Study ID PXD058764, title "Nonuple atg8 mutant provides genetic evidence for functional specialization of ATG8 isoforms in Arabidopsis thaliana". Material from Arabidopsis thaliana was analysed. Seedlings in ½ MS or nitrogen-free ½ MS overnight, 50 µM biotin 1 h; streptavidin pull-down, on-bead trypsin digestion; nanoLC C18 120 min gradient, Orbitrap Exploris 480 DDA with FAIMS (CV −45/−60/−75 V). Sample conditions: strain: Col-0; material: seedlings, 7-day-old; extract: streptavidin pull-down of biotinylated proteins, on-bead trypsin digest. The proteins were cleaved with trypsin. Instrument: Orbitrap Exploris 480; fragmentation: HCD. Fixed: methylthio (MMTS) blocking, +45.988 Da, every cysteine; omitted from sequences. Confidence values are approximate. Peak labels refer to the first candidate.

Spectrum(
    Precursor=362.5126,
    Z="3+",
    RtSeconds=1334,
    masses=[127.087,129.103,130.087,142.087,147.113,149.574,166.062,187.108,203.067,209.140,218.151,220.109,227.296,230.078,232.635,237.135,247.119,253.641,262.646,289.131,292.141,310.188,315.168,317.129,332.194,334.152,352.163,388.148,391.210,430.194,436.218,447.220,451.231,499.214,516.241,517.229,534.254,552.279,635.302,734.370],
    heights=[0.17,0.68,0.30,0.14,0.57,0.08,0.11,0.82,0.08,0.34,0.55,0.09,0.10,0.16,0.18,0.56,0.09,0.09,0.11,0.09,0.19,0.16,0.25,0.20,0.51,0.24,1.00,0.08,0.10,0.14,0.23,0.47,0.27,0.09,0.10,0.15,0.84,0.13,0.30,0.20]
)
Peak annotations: 147.11 = y(1), 218.15 = y(2), 332.19 = y(3), 447.22 = y(4), 534.25 = y(5), 635.30 = y(6), 734.37 = y(7), 436.22 = y(8)(2+), 352.16 = b(3), 451.23 = b(4), 552.28 = b(5), 129.10 = y(1)-H2O, 130.09 = y(1)-NH3, 315.17 = y(3)-NH3, 430.19 = y(4)-NH3, 516.24 = y(5)-H2O, 517.23 = y(5)-NH3, 334.15 = b(3)-H2O, 187.11 = a(2), 203.07 = int. SD, 209.14 = int. VH-CO, 230.08 = int. DN, 237.14 = int. VH, 388.15 = int. SDNA
ID: DVHVTSDNAK
Confidence in the match: 99%
Modifications: none
Mass error: +1.0 ppm
Matched intensity: 82%
Bond coverage: 8 of 9
Observed mass: 1084.516 Da